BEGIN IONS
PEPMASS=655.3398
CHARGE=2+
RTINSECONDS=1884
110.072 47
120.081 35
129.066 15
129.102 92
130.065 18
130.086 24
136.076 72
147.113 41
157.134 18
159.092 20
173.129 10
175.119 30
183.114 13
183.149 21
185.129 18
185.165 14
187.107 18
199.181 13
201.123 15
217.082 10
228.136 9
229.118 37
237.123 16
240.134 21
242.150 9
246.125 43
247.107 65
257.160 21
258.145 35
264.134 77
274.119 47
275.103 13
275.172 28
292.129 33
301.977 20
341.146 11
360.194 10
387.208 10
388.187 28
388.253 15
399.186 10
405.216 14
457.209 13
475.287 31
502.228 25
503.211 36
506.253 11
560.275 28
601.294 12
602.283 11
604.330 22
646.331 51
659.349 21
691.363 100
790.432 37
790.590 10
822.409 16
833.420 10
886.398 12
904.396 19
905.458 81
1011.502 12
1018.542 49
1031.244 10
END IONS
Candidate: QYIDVSESLQK
Estimated confidence: 0.99
Chemical formula: C57H92N14O21
Calculated monoisotopic mass: 1308.6561 Da
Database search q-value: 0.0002
Neutral mass: 1308.665 Da
Residues whose order the peaks leave open: Q1-Y2
Peak labels:
147.113	y1
275.172	y2
388.253	y3
475.287	y4
604.330	y5
691.363	y6
790.432	y7
905.458	y8
1018.542	y9
292.129	b2
405.216	b3
129.102	y1-H2O
130.086	y1-NH3
257.160	y2-H2O
258.145	y2-NH3
274.119	b2-H2O
275.103	b2-NH3
388.187	b3-NH3
502.228	b4-H2O
503.211	b4-NH3
601.294	b5-H2O
602.283	b5-NH3
264.134	a2
646.331	prec-H2O++
173.129	internal SL-CO
183.114	internal SL-H2O
187.107	internal VS
201.123	internal SL
217.082	internal SE
229.118	internal ID
242.150	internal LQ
136.076	Imm-Y

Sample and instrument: Proteolysis: trypsin. The mass spectrometer used was Q Exactive, with HCD as the fragmentation method.